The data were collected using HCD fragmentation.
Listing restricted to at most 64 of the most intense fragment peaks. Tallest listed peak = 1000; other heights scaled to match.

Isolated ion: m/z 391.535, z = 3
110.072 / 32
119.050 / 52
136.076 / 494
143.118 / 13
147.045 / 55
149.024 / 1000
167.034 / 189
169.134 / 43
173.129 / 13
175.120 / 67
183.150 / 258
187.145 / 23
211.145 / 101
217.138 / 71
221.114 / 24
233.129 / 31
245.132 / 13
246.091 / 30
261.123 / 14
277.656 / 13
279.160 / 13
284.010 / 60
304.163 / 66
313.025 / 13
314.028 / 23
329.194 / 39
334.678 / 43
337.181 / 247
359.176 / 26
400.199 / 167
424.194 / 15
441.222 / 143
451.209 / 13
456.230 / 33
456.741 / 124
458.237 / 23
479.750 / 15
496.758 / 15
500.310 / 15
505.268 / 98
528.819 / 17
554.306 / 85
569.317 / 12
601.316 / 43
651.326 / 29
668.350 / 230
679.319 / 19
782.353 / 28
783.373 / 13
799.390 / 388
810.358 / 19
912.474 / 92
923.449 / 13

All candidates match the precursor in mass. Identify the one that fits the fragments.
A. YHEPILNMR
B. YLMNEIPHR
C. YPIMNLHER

C, i.e. YPIMNLHER. Count the b and y ions that match: 2 for A, 2 for B and 14 for C.

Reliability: 99%
Assigned peaks: immonium H 110.072 | immonium Y 136.076 | y1 175.120 | internal PI-CO 183.150 | internal PI 211.145 | internal IM-CO 217.138 | y3++ 221.114 | a2 233.129 | internal IM 245.132 | internal MN 246.091 | b2 261.123 | y4++ 277.656 | y2 304.163 | y5++ 334.678 | y8+++ 337.181 | internal IMN 359.176 | y6++ 400.199 | y3-NH3 424.194 | y3 441.222 | internal PIMN 456.230 | y7++ 456.741 | y8-NH3++ 496.758 | y8++ 505.268 | y4 554.306 | internal PIMNL 569.317 | y5-NH3 651.326 | y5 668.350 | y6 799.390 | y7 912.474